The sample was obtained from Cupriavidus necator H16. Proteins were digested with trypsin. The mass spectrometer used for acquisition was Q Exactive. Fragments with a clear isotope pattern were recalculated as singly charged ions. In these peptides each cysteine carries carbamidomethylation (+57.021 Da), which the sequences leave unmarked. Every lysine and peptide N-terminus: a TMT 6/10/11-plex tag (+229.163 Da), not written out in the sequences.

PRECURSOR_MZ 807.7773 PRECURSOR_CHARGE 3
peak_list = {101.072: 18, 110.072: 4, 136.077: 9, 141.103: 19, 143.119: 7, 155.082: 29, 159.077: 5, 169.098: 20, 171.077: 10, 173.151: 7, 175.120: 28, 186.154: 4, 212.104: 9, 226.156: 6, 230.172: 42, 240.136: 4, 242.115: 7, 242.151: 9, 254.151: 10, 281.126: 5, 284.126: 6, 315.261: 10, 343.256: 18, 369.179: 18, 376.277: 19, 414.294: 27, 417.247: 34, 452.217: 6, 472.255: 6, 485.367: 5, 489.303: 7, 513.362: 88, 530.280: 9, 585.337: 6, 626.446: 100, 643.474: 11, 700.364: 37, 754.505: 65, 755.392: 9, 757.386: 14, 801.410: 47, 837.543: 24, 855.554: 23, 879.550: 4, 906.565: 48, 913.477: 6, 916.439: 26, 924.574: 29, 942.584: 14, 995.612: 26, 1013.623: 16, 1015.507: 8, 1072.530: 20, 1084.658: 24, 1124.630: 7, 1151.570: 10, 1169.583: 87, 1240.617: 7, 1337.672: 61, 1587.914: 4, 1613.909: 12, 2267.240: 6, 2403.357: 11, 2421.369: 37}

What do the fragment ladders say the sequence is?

The precursor m/z of 807.7773 at charge 3+ translates to a neutral mass of 2420.310 Da.

y ions, from the C-terminus, starting at water plus a proton (19.018):
y1 175.120: +156.102 = R
y3 417.247: +242.127 = maybe E + L/I; order not shown
y? 700.364: +283.117 = maybe P + W; order not shown
y? 801.410: +101.046 = T
y? 916.439: +115.029 = D
y? 1015.507: +99.068 = V
y? 1072.530: +57.023 = G
y? 1169.583: +97.053 = P
y? 1240.617: +71.034 = A
y? 1337.672: +97.055 = P
Taking the last y ion from MH+ leaves 1083.65 = a gap, not read here

b series, N-terminal end first, starting from the mass of a proton (1.007):
b1 343.256: +342.249 = L/I with the terminal +229.16
b2 414.294: +71.038 = A
b3 513.362: +99.068 = V
b4 626.446: +113.084 = L/I
b5 754.505: +128.059 = Q
b6 855.554: +101.049 = T
b7 942.584: +87.030 = S
b8 1013.623: +71.039 = A
b9 1084.658: +71.035 = A

These singly charged ions give only part of the sequence: LAVLQTSAAPAPGVDT<283.117><242.127>R. Mass does not tell L from I, so L stands for either.

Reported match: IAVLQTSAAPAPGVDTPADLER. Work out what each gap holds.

The gap of 283.117 is PAD, calculated 283.117.
The gap of 242.127 is LE, calculated 242.127.
Total: 2420.311 Da calculated, 2420.310 Da from the precursor.

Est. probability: 0.99
Explained peaks: 175.120 y1, 417.247 y3, 700.364 y6, 801.410 y7, 916.439 y8, 1015.507 y9, 1072.530 y10, 1169.583 y11, 1240.617 y12, 1337.672 y13, 343.256 b1, 414.294 b2, 513.362 b3, 626.446 b4, 754.505 b5, 855.554 b6, 942.584 b7, 1013.623 b8, 1084.658 b9, 1151.570 y11-H2O, 837.543 b6-H2O, 924.574 b7-H2O, 995.612 b8-H2O, 315.261 a1, 485.367 a3, 141.103 AP-CO internal, 155.082 PG internal, 159.077 SA internal, 169.098 AP internal, 240.136 AAP internal, 242.151 LQ internal, 254.151 PGV internal, 284.126 PAD internal, 369.179 PGVD internal, 101.072 immonium Q, 230.172 intact tag